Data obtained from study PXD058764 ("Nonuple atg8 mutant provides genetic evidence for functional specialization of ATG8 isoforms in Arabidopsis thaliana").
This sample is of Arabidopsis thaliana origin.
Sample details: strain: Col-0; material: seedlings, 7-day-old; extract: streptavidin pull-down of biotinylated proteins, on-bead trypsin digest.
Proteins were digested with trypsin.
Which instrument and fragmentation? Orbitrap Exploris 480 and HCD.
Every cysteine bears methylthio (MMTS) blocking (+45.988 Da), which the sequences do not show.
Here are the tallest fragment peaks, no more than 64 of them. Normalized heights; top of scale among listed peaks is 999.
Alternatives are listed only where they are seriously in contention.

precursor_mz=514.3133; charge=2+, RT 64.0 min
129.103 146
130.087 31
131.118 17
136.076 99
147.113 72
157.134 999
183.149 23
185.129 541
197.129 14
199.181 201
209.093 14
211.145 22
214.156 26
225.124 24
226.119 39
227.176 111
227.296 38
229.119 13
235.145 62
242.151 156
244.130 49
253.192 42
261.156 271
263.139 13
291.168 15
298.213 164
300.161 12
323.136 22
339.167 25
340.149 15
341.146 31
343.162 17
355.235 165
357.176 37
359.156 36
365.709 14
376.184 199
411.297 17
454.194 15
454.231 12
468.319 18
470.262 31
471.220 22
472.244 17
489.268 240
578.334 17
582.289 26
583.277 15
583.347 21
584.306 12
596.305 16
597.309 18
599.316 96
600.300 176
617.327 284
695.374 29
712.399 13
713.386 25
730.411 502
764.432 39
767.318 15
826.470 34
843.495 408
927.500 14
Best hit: AIILQIDNK, 99%
Elemental formula: C46H82N12O14 | Explained intensity: 87% | Bond coverage: 7 of 8 | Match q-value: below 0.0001 | Observed mass: 1026.612 Da | Order not fixed by the main ion series: A1-I2
What each peak is: 129.10 (y1-H2O); 130.09 (y1-NH3); 147.11 (y1); 157.13 (a2); 185.13 (b2); 199.18 (int II-CO); 214.16 (int LQ-CO); 227.18 (int II); 229.12 (int ID); 242.15 (int LQ); 244.13 (y2-NH3); 261.16 (y2); 298.21 (b3); 300.16 (y5-H2O++); 343.16 (int IDN); 355.24 (int ILQ); 357.18 (int QID); 359.16 (y3-NH3); 365.71 (y6++); 376.18 (y3); 411.30 (b4); 468.32 (int IILQ); 470.26 (int LQID); 471.22 (int QIDN); 472.24 (y4-NH3); 489.27 (y4); 599.32 (y5-H2O); 600.30 (y5-NH3); 617.33 (y5); 712.40 (y6-H2O); 713.39 (y6-NH3); 730.41 (y6); 826.47 (y7-NH3); 843.50 (y7)